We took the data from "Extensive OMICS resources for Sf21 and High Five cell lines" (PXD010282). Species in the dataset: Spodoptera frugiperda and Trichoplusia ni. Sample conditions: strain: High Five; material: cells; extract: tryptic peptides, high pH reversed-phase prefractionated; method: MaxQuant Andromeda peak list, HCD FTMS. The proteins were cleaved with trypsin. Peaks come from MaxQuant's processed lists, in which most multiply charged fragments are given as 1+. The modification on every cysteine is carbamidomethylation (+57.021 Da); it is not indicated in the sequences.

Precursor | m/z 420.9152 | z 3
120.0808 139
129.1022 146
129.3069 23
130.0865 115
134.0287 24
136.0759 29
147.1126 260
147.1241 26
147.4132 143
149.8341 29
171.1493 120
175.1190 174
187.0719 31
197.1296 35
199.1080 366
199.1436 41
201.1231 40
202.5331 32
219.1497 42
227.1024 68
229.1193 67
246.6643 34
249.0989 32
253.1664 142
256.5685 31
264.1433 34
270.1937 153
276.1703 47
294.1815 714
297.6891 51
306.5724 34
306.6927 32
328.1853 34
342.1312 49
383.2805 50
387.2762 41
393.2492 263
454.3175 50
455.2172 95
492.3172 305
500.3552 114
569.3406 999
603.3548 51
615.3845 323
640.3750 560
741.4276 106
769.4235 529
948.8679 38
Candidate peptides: {"IRIADAEVVFK": "99%"}
Modifications: none; Formula: C58H97N15O16; Matched intensity: 74%; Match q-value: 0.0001; Source protein: La protein homolog (LOC113506909, A0A7E5WXI8); Protein's organism: Trichoplusia ni; Order not shown by the fragments: I1-R2
Assignments:
  120.0808 F immonium
  129.1022 y1-H2O
  130.0865 y1-NH3
  147.1126 y1
  171.1493 internal-VV-CO
  187.0719 internal-AD
  197.1296 y3++
  199.1436 internal-VV
  201.1231 internal-EV-CO
  219.1497 b4-NH3++
  229.1193 internal-EV
  246.6643 y4++
  253.1664 b2-NH3
  270.1937 b2
  276.1703 b5-H2O++
  294.1815 y2
  328.1853 internal-EVV
  383.2805 b3
  393.2492 y3
  454.3175 b4
  492.3172 y4
  569.3406 b5
  603.3548 y5-H2O
  640.3750 b6
  741.4276 a7
  769.4235 b7